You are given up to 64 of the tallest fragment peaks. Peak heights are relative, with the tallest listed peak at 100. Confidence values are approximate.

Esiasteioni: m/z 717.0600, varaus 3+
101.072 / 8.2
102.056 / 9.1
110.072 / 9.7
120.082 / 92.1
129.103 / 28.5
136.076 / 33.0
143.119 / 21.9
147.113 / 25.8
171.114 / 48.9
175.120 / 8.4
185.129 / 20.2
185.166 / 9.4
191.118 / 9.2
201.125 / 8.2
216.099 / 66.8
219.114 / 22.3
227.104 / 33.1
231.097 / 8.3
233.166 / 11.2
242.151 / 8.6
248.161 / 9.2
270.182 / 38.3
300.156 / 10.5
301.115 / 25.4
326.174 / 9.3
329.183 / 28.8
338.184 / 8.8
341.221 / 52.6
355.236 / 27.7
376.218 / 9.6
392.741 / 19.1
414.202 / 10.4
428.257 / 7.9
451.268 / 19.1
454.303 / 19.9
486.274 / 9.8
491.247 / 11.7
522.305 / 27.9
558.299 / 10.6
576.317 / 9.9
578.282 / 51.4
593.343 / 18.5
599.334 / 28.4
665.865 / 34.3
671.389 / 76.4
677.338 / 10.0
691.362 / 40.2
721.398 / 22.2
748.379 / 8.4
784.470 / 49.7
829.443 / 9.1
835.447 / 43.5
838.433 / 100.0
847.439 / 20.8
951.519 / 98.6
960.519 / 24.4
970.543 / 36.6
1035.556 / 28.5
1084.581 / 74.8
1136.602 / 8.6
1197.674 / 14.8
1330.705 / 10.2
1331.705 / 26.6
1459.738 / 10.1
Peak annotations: [(147.113, "y1"), (248.161, "y2"), (376.218, "y3"), (491.247, "y4"), (578.282, "y5"), (691.362, "y6"), (838.433, "y7"), (951.519, "y8"), (558.299, "b5"), (671.389, "b6"), (784.470, "b7"), (392.741, "b7(2+)"), (428.257, "b8(2+)"), (970.543, "b9"), (1084.581, "b10"), (1197.674, "b11"), (599.334, "b11(2+)"), (129.103, "y1-H2O"), (185.129, "IA internal"), (201.125, "LS internal"), (300.156, "IAD internal"), (301.115, "ADN internal"), (341.221, "NII internal"), (414.202, "IADN internal"), (101.072, "imm Q"), (120.082, "imm F")]
Possible sequences:
- RQATTIIADNIIFLSDQTK isolated at M+1	probable
Mods: none; Matched intensity: 54%; Bonds covered: 14 of 18; Protein match: Single-stranded DNA-binding protein, mitochondrial (SSBP1, Q04837); Taxon: Homo sapiens

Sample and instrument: Source organism: Homo sapiens. Sample details: strain: HMEC; material: cell line. Proteolysis: trypsin. The experiment used HCD for fragmentation.